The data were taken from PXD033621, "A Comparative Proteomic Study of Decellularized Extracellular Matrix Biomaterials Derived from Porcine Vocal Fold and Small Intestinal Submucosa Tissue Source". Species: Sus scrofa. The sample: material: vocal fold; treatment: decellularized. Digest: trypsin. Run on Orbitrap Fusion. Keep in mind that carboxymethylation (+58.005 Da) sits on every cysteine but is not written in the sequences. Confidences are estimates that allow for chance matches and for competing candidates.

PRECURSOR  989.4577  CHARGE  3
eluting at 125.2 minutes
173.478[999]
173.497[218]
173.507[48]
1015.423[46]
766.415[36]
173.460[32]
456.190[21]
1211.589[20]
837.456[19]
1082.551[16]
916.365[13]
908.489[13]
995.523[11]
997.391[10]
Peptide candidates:
#1 SPVDESGDEVPWGDVSVESSAAPFFEVK, probability 0.90
Monoisotopic mass: 2965.3505 Da
Precursor mass error: +0.3 ppm
Intensity explained: 12%
Measured neutral mass: 2965.351 Da
Fragment ions: 766.42 (y6); 837.46 (y7); 908.49 (y8); 916.37 (b9); 995.52 (y9); 1015.42 (b10); 1082.55 (y10); 1211.59 (y11)